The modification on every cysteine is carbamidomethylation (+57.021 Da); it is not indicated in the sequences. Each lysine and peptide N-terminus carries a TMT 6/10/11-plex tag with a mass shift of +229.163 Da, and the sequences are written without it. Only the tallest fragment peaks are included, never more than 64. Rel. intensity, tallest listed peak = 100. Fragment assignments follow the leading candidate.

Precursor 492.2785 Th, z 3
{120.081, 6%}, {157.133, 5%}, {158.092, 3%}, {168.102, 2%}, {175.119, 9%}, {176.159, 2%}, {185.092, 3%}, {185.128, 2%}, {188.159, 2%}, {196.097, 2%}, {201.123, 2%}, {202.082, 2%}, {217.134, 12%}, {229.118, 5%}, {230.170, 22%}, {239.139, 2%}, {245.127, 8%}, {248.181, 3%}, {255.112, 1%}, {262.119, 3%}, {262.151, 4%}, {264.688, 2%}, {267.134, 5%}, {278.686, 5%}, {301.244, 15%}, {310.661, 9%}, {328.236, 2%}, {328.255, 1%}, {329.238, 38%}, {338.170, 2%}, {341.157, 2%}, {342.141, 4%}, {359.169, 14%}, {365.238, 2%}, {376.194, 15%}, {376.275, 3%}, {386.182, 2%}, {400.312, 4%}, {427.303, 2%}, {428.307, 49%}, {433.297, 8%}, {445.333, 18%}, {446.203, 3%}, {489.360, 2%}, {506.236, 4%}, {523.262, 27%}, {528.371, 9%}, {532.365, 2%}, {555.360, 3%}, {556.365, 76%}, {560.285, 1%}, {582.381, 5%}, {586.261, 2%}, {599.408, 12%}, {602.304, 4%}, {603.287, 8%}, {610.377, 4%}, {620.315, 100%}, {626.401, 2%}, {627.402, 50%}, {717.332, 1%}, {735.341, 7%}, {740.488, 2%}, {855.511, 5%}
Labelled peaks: 120.081: imm(F), 157.133: int. AL-CO, 158.092: y1-NH3, 175.119: y1, 185.128: int. AL, 201.123: int. LD-CO, 202.082: int. NS, 229.118: int. LD, 230.170: cleaved tag, 245.127: y2-NH3, 262.119: int. FN, 262.151: y2, 301.244: a1, 310.661: y5++, 329.238: b1, 359.169: y3-NH3, 376.194: y3, 400.312: a2, 428.307: b2, 446.203: int. PFNS, 506.236: y4-NH3, 523.262: y4, 528.371: a3, 556.365: b3, 599.408: a4, 602.304: y5-H2O, 603.287: y5-NH3, 610.377: b4-NH3, 620.315: y5, 627.402: b4, 717.332: y6-H2O, 735.341: y6, 740.488: b5, 855.511: b6
Hits:
* VVQALDPFNSR (prob. 99%)
Modifications: only the fixed ones; Calculated monoisotopic mass: 1473.8143 Da; Precursor error: -0.4 ppm; Intensity explained: 84%; Backbone bonds with an ion: 10 of 10; Organism: Homo sapiens; Measured neutral mass: 1473.814 Da; Order not fixed by the main ion series: none

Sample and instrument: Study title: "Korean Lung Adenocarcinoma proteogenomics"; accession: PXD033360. Organism(s): Homo sapiens. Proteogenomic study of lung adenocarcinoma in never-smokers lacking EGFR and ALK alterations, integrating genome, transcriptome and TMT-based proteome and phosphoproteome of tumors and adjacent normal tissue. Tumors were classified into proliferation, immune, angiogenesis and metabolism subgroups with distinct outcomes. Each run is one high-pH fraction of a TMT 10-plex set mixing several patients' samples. Recorded for this sample: material: lung tissue; clinical group: never-smoker lung adenocarcinoma without EGFR or ALK alteration; extract: tryptic peptides, high-pH reversed-phase fraction, global proteome; fraction: 11. The sample was digested using trypsin. Instrument used: Q Exactive. Fragmentation used: HCD.